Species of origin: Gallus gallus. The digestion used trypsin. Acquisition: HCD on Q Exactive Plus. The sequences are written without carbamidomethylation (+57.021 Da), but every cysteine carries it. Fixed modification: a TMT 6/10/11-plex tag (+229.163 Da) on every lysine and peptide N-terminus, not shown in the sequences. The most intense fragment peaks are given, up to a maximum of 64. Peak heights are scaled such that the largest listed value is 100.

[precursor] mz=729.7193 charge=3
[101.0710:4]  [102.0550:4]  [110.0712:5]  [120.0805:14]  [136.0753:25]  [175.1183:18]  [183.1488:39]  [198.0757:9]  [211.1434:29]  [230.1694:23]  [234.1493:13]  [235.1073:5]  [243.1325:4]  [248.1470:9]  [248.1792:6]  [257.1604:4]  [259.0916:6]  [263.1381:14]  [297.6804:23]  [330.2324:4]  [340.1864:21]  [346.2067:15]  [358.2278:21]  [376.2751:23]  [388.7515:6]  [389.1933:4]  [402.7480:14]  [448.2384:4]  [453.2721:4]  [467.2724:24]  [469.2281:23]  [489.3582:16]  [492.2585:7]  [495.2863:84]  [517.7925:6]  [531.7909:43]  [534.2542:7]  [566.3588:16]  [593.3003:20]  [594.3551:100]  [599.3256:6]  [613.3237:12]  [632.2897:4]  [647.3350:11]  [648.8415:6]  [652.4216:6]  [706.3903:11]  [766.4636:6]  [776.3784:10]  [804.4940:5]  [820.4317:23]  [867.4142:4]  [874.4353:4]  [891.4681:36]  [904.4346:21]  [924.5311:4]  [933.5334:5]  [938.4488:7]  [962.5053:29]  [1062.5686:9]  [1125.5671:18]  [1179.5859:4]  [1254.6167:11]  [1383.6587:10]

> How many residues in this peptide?
Number of residues: 17.

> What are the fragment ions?
* 101.0710 = immonium Q
* 102.0550 = immonium E
* 110.0712 = immonium H
* 136.0753 = immonium Y
* 175.1183 = y_1+
* 183.1488 = internal-PL-CO
* 211.1434 = internal-PL
* 230.1694 = intact tag
* 235.1073 = internal-YA
* 243.1325 = internal-LE
* 248.1470 = b_2++
* 257.1604 = y_2-NH3+
* 259.0916 = internal-EE
* 297.6804 = b_3++
* 330.2324 = a_1+
* 340.1864 = internal-PLE
* 346.2067 = b_4++
* 358.2278 = b_1+
* 402.7480 = b_5++
* 467.2724 = b_6++
* 469.2281 = internal-PLEE
* 492.2585 = y_4+
* 495.2863 = b_2+
* 531.7909 = b_7++
* 566.3588 = a_3+
* 593.3003 = y_5+
* 594.3551 = b_3+
* 613.3237 = b_8++
* 632.2897 = internal-PLEEY
* 648.8415 = b_9++
* 706.3903 = y_6+
* 804.4940 = b_5+
* 820.4317 = y_7+
* 874.4353 = y_8-NH3+
* 891.4681 = y_8+
* 933.5334 = b_6+
* 962.5053 = y_9+
* 1062.5686 = b_7+
* 1125.5671 = y_10+
* 1254.6167 = y_11+
* 1383.6587 = y_12+

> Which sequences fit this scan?
- QHVPLEEYAANLTSMVR (99%)

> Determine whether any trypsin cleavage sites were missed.
Count: 0.

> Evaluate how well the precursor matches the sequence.
Using the theoretical m/z of 729.7192, one obtains an error of +0.2 ppm.

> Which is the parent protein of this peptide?
Isoamyl acetate-hydrolyzing esterase 1 homolog (IAH1, A0A8V0XIU4), residues 166 to 182.